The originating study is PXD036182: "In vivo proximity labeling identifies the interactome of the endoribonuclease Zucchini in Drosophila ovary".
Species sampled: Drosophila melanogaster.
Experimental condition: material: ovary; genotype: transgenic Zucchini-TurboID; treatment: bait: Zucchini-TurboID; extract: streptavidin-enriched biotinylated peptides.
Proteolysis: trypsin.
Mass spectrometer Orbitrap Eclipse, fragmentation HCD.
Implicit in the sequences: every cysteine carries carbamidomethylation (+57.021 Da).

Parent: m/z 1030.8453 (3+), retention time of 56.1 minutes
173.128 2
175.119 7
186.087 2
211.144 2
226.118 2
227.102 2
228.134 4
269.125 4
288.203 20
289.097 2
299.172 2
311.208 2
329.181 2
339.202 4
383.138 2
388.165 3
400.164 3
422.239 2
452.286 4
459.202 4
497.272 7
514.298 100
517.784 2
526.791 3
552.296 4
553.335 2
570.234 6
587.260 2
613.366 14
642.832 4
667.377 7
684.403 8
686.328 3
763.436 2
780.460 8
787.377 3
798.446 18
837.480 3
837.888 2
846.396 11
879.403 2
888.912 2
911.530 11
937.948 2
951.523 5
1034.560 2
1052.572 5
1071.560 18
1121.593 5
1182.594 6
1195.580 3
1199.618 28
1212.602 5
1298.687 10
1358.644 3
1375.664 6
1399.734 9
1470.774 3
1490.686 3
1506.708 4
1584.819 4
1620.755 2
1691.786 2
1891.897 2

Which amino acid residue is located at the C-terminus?
Arginine, written R.

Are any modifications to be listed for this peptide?
No modifications to list.

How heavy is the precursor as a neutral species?
3089.514 Da, where the mass equals 3 times (m/z − 1.00728).

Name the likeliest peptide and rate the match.
1. LPAGLTNLGNTCYMNATVQCLNAVPELR (firm, 98%)

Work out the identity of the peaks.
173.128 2 unassigned
175.119 7 y1
186.087 2 NA internal
211.144 2 b2
226.118 2 PAG internal
227.102 2 PE internal
228.134 4 NL internal
269.125 4 unassigned
288.203 20 y2
289.097 2 QC internal
299.172 2 LNA internal
311.208 2 a4
329.181 2 LTN internal
339.202 4 b4
383.138 2 unassigned
388.165 3 VQC internal
400.164 3 unassigned
422.239 2 unassigned
452.286 4 b5
459.202 4 CLNA internal
497.272 7 y4-NH3
514.298 100 y4
517.784 2 unassigned
526.791 3 unassigned
552.296 4 unassigned
553.335 2 b6
570.234 6 unassigned
587.260 2 unassigned
613.366 14 y5
642.832 4 unassigned
667.377 7 b7
684.403 8 y6
686.328 3 unassigned
763.436 2 b8-NH3
780.460 8 b8
787.377 3 unassigned
798.446 18 y7
837.480 3 b9
837.888 2 unassigned
846.396 11 unassigned
879.403 2 unassigned
888.912 2 unassigned
911.530 11 y8
937.948 2 unassigned
951.523 5 b10
1034.560 2 b11-H2O
1052.572 5 b11
1071.560 18 y9
1121.593 5 unassigned
1182.594 6 y10-NH3
1195.580 3 b12-NH3
1199.618 28 y10
1212.602 5 b12
1298.687 10 y11
1358.644 3 b13-NH3
1375.664 6 b13
1399.734 9 y12
1470.774 3 y13
1490.686 3 unassigned
1506.708 4 b14
1584.819 4 y14
1620.755 2 b15
1691.786 2 b16
1891.897 2 b18